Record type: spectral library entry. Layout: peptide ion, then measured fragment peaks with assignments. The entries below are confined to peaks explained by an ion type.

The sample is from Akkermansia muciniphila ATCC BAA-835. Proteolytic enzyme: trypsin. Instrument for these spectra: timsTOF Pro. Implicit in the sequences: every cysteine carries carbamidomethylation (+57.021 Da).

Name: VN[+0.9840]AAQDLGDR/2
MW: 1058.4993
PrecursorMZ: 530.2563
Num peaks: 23
215.103 9 b2
244.092 3 int. QD
258.146 4 a3
286.137 11 b3
329.181 4 a4
347.168 20 y3
352.170 3 y6++
357.175 5 b4
387.694 8 y7++
443.226 4 y4-NH3
460.251 32 y4
485.238 3 b5
521.242 7 precursor-H2O++
575.276 63 y5
600.263 10 b6
686.309 13 y6-NH3
703.335 66 y6
757.343 8 y7-NH3
774.370 89 y7
845.404 28 y8
943.405 12 y9-NH3
960.434 73 y9
1059.505 100 precursor
Certainty: near certain, 99%

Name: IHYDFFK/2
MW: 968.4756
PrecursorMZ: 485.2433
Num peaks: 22
251.152 8 b2
273.134 6 int. HY-CO
279.097 9 int. YD
294.180 12 y2
301.129 12 int. HY
414.214 6 b3
416.153 25 int. HYD
426.164 20 int. YDF
441.249 16 y3
529.240 15 b4
556.274 15 y4
563.222 26 int. HYDF
573.232 3 int. YDFF
648.309 14 a5
676.305 15 b5
701.333 3 y5-H2O
719.336 72 y5
795.377 5 a6
823.377 4 b6
838.390 3 y6-H2O
856.398 100 y6
969.479 21 precursor
Certainty: near certain, 99%

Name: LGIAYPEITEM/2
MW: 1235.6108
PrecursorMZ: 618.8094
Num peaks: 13
261.087 19 y2-H2O
284.192 14 b3
355.238 47 b4
405.215 23 int. GIAY
441.233 38 int. PEIT
493.226 14 y4
518.299 64 b5
609.818 14 precursor-H2O++
615.349 20 b6
622.275 14 y5
701.315 14 y6-H2O
719.327 100 y6
744.387 75 b7
Certainty: near certain, 98%